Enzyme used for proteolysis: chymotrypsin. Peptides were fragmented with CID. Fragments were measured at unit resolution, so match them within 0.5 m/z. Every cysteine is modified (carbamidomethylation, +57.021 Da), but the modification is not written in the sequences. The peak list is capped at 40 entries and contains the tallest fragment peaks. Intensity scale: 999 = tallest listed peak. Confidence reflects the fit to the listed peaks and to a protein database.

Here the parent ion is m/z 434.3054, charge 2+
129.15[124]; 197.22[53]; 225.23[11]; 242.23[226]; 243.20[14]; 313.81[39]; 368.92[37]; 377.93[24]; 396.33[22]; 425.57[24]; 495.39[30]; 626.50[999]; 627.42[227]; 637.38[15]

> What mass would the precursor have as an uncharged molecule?
866.596 Da, calculated as (m/z − 1.00728) × 2.

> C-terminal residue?
Leucine or isoleucine (L/I).

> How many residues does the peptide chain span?
Length: 8 residues.

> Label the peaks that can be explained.
y6 at 626.50 | y6^2+ at 313.81 | y7^2+ at 377.93 | b2 at 242.23 | b4 at 396.33 | b6 at 637.38 | b2-17 at 225.23 | precursor-18^2+ at 425.57 | y6 iso1 at 627.42

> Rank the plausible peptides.
LKPGLKVL (prob. 0.99)

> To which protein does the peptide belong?
Monocyte differentiation antigen CD14 (CD14, P08571), residues 168 to 175.